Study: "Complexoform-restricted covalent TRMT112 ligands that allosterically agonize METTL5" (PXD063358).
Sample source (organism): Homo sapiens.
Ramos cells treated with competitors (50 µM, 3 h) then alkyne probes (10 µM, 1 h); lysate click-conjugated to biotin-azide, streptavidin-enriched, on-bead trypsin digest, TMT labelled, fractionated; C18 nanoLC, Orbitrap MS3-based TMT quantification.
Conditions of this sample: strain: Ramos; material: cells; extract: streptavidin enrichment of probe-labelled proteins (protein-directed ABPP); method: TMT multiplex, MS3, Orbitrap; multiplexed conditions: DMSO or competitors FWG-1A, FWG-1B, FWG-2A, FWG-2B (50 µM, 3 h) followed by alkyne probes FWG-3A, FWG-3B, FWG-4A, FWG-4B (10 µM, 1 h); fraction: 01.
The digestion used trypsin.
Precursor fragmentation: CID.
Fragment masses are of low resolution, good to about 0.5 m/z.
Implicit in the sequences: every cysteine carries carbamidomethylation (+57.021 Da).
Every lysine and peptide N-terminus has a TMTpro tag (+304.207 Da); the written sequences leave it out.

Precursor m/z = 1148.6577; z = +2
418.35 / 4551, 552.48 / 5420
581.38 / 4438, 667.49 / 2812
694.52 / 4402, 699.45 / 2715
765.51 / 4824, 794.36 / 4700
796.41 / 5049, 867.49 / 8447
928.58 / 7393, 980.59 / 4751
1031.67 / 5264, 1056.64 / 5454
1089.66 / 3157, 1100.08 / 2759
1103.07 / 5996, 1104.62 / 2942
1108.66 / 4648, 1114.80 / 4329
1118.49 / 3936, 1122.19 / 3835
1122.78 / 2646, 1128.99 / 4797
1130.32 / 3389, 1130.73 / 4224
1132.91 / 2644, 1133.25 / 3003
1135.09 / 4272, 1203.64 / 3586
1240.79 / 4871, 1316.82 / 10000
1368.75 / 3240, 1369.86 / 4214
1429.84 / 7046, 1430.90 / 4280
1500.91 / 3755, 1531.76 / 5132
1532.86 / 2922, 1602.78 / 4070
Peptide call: LYIAYQFLLAEDTK
Conf.: 99%
Theoretical neutral mass: 2295.3012 Da
Matched intensity: 59%
Cleavages seen: 12 of 13
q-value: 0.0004
Order not fixed by the main ion series: T13-K14
Fragment assignments: 418.35 = b1; 552.48 = y2; 581.38 = b2; 667.49 = y3; 694.52 = b3; 765.51 = b4; 796.41 = y4; 867.49 = y5; 928.58 = b5; 980.59 = y6; 1056.64 = b6; 1203.64 = b7; 1240.79 = y8; 1316.82 = b8; 1368.75 = y9; 1429.84 = b9; 1430.90 = b9 isotope; 1500.91 = b10; 1531.76 = y10; 1532.86 = y10 isotope; 1602.78 = y11